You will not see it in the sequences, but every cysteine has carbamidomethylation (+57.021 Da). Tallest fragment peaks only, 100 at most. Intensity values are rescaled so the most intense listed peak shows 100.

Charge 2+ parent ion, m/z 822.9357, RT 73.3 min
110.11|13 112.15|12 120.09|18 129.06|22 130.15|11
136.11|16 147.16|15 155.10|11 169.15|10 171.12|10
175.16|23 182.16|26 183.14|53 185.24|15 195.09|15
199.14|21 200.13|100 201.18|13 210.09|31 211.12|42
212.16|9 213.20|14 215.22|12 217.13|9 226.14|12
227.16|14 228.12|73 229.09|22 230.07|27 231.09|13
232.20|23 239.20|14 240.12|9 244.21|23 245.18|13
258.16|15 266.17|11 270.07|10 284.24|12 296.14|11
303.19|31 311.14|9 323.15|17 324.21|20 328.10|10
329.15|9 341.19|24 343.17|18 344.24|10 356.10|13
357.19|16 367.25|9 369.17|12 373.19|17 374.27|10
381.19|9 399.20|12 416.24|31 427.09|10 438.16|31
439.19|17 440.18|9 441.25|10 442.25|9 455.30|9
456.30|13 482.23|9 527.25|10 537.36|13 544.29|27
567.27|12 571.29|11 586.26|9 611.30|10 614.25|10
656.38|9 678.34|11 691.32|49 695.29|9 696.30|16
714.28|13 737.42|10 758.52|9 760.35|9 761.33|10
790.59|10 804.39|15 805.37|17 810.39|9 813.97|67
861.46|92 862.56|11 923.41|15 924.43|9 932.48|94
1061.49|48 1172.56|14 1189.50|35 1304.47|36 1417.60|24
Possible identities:
* QVIDQEAGLFQLAGR: almost certain, 99%
Modified residues: none | Calculated mass: 1643.8631 Da | Precursor mass error: -3.8 ppm | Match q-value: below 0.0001 | Observed mass: 1643.857 Da
Identified fragments: 120.09 (Imm-F), 175.16 (y1), 200.13 (a2), 210.09 (b2-H2O), 211.12 (b2-NH3), 228.12 (b2), 232.20 (y2), 303.19 (y3), 323.15 (b3-H2O), 324.21 (b3-NH3), 341.19 (b3), 399.20 (y4-NH3), 416.24 (y4), 438.16 (b4-H2O), 456.30 (b4), 527.25 (y5-NH3), 544.29 (y5), 567.27 (b5-NH3), 691.32 (y6), 695.29 (b6-H2O), 696.30 (b6-NH3), 804.39 (y7), 813.97 (p-H2O++), 861.46 (y8), 862.56 (y8 M+1), 932.48 (y9), 1061.49 (y10), 1172.56 (y11-NH3), 1189.50 (y11), 1304.47 (y12), 1417.60 (y13)

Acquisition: The sample analysed here came from Salmonella phage SPN3US. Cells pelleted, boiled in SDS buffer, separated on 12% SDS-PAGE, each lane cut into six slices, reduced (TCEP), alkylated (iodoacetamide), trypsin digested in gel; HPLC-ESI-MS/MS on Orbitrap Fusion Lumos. Proteolysis was carried out with trypsin. The experiment used Orbitrap Fusion Lumos as its mass spectrometer. The fragment scans are low resolution (about ±0.5 m/z).